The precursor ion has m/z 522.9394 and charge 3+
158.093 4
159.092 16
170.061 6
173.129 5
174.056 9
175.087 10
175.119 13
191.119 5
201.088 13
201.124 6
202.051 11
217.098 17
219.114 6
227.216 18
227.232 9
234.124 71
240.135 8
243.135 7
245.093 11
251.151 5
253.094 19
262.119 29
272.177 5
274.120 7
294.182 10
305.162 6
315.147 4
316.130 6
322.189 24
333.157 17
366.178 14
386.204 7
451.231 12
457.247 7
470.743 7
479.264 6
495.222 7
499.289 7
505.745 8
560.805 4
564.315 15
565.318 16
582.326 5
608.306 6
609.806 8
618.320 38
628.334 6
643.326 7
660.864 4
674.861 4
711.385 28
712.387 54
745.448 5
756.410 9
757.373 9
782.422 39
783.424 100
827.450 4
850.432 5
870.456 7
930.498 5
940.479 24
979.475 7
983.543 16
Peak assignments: 386.204 is b3 +KQE | 499.289 is b4 +L | 628.334 is b5 +E | 757.373 is b6 +E | 870.456 is b7 +I | 983.543 is b8 +L | 560.805 is b9++ +H | 618.320 is b10++ +D | 674.861 is b11++ +L | 201.088 is y2-H2O | 240.135 is b2-NH3 | 609.806 is b10-NH3++
Assignment: KQELEEILHDLEA [fairly high, 90%]
Precursor mass error: +1.7 ppm; From protein: Myosin-9 isoform X1 (myh9b, A0AC58J082); Location: 913-925; Observed mass: 1565.796 Da

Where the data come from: Sample from Danio rerio. The digestion used trypsin. The experiment used HCD for fragmentation.